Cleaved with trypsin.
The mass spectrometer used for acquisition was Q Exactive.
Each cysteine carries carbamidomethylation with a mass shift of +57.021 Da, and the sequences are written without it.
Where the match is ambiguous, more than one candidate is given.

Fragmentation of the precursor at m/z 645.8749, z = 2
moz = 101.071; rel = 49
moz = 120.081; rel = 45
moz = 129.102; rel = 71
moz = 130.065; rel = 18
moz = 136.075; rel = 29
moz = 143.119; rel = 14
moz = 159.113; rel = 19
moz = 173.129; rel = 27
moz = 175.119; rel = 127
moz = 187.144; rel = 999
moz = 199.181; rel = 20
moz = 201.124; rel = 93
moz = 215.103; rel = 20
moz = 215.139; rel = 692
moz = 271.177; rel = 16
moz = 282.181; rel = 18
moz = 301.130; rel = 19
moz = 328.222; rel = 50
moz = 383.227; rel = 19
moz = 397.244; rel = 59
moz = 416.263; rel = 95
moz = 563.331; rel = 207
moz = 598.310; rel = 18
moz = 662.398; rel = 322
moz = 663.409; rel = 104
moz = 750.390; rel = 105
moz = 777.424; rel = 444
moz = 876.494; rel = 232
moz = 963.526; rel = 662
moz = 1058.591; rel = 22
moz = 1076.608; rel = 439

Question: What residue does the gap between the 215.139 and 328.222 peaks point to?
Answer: Gap: 113.083 | Match: leucine or isoleucine (L/I) | Residue mass: 113.084

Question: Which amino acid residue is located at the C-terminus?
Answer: R, arginine.

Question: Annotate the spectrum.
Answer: 187.14 = a2+; 215.14 = b2+; 963.53 = y9+; 777.42 = y7+; 1076.61 = y10+; 662.40 = y6+; 876.49 = y8+; 563.33 = y5+; 175.12 = y1+; 416.26 = y4+; 201.12 = int LS; 397.24 = b4-H2O+; 328.22 = b3+; 120.08 = immonium F; 173.13 = int LS-CO; 1058.59 = y10-H2O+; 215.10 = int VD; 271.18 = y2-NH3+

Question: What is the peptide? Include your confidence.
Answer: TLLSVDVFGAIR
Certainty: 99%

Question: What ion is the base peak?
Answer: The peak at m/z 187.144 comes from a2+, that is, the first 2 residues (TL), charge 1+, minus CO.